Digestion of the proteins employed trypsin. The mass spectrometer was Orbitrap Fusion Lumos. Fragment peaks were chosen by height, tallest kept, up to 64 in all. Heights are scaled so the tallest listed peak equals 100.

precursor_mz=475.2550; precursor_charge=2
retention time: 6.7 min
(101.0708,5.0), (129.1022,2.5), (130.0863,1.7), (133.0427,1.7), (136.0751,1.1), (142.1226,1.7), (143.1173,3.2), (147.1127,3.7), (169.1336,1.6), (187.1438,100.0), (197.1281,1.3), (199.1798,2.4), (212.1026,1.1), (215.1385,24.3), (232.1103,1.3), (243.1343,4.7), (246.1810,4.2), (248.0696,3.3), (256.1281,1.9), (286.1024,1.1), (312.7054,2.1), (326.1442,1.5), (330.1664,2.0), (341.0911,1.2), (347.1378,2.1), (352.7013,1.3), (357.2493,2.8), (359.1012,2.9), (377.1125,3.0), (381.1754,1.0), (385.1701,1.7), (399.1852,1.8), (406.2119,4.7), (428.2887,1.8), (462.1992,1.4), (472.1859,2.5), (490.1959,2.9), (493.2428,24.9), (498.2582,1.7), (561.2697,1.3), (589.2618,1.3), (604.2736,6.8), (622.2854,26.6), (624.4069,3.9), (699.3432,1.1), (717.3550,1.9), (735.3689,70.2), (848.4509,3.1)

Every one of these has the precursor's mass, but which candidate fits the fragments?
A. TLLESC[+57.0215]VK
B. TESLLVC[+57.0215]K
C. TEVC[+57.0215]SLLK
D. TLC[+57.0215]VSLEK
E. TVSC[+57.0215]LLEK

A, i.e. TLLESC[+57.0215]VK. Matches (b and y ions) = 8 for A, 3 for B, 4 for C, 5 for D and 3 for E.

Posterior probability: 99%
Peak identities: {"129.1022": "y1-H2O", "130.0863": "y1-NH3", "133.0427": "imm. C(cam)", "147.1127": "y1", "187.1438": "a2", "197.1281": "b2-H2O", "215.1385": "b2", "243.1343": "int LE", "246.1810": "y2", "248.0696": "int SC[+57.0215]", "330.1664": "int LES", "347.1378": "int SC[+57.0215]V", "359.1012": "int ESC[+57.0215]-H2O", "377.1125": "int ESC[+57.0215]", "406.2119": "y3", "490.1959": "int LESC[+57.0215]", "493.2428": "y4", "604.2736": "y5-H2O", "622.2854": "y5", "717.3550": "y6-H2O", "735.3689": "y6", "848.4509": "y7"}